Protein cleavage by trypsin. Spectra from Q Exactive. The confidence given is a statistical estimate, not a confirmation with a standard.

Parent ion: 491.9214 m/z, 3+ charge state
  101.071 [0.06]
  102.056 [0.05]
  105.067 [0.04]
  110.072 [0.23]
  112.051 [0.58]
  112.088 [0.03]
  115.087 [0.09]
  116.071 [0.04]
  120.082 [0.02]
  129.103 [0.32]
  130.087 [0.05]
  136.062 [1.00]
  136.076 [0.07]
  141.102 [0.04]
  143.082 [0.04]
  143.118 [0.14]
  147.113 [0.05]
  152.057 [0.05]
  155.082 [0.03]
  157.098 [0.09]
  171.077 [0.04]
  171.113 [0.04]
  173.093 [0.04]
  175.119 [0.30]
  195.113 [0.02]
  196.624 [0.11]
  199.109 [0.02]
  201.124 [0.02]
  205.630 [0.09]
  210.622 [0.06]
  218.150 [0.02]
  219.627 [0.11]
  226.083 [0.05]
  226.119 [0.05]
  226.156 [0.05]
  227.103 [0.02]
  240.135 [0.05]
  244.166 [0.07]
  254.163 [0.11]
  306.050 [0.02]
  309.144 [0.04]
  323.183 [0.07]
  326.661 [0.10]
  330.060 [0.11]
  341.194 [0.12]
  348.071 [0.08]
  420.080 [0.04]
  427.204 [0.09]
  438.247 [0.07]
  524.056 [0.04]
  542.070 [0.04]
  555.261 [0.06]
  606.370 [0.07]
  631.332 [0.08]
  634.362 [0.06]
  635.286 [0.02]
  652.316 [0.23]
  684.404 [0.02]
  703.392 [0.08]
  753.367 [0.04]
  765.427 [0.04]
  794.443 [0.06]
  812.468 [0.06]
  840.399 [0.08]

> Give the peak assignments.
y1 = 175.119; y3 = 427.204; y4 = 555.261; y5 = 652.316; y5^2 = 326.661; y6 = 753.367; y7 = 840.399; b2 = 254.163; b3 = 341.194; b4 = 438.247; b4^2 = 219.627; b6 = 634.362; y5-NH3 = 635.286; b3-H2O = 323.183; b4-H2O^2 = 210.622; b7-H2O = 703.392; a6 = 606.370; imm(Q) = 101.071; imm(H) = 110.072; imm(R-NH3) = 112.088

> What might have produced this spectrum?
1) RPSPPVSTPQHDR | 0.99

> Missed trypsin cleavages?
The peptide contains none.

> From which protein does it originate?
Uncharacterized protein (NCU02526, Q7SHT7), residues 173 to 185.

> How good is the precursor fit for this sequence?
Error -4.1 ppm vs. calculated m/z 491.9234.

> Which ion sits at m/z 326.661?
That peak, m/z 326.661, is y5^2: the last 5 residues (PQHDR), charge 2+.